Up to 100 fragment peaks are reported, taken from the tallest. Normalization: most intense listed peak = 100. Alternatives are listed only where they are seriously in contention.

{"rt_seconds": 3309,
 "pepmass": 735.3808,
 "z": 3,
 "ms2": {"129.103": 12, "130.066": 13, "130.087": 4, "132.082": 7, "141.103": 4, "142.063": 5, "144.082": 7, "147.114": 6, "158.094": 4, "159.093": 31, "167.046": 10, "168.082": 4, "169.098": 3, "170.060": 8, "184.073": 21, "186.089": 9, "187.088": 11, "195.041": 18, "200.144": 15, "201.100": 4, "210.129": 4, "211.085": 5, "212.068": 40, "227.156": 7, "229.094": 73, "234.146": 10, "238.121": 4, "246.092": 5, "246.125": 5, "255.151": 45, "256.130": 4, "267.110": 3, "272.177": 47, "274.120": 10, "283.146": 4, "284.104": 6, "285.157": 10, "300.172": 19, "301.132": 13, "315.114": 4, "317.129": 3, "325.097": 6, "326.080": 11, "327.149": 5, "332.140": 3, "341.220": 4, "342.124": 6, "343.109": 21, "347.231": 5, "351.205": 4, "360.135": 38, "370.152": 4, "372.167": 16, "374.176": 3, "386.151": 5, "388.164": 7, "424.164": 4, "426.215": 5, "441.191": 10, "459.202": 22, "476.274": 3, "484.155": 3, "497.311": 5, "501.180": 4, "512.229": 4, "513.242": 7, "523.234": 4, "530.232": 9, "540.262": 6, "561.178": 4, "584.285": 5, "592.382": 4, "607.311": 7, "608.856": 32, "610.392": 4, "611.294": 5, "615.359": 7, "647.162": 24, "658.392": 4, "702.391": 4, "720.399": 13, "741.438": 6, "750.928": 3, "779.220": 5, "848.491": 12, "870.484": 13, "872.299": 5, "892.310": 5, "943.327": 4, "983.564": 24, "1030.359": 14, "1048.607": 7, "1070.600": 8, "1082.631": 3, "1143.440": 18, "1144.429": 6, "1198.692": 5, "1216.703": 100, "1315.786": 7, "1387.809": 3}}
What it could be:
#1 NNMASWNAVPASIKLMEISK | very high, 99%
Chemical formula: C96H158N26O29S2
Monoisotopic mass: 2203.1129 Da
Explained intensity: 53%
Source protein: Transmembrane protease serine 11B (TMPRSS11B, Q86T26)
Location: 141-160
Peak labels: 129.103 is y1-H2O | 130.087 is y1-NH3 | 141.103 is internal PA-CO | 147.114 is y1 | 158.094 is internal NA-CO | 159.093 is immonium W | 169.098 is internal PA | 186.089 is internal NA | 201.100 is a2 | 211.085 is b2-H2O | 212.068 is b2-NH3 | 229.094 is b2 | 234.146 is y2 | 238.121 is internal PAS-H2O | 246.092 is internal NM | 246.125 is internal SW-CO | 256.130 is internal PAS | 274.120 is internal SW | 285.157 is internal NAV | 301.132 is internal WN | 317.129 is internal NMA | 332.140 is a3 | 342.124 is b3-H2O | 343.109 is b3-NH3 | 347.231 is y3 | 360.135 is b3 | 370.152 is internal SWN-H2O | 372.167 is internal WNA | 374.176 is internal LME | 388.164 is internal SWN | 459.202 is internal ASWN | 476.274 is y4 | 497.311 is internal PASIK | 501.180 is b5-NH3 | 607.311 is y5 | 608.856 is y11++ | 610.392 is internal PASIKL | 658.392 is y12++ | 702.391 is y6-H2O | 720.399 is y6 | 750.928 is y14++ | 848.491 is y7 | 1048.607 is y9 | 1198.692 is y11-H2O | 1216.703 is y11

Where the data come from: Source species: Homo sapiens. The sample was digested using trypsin. MS2 fragmentation method: HCD.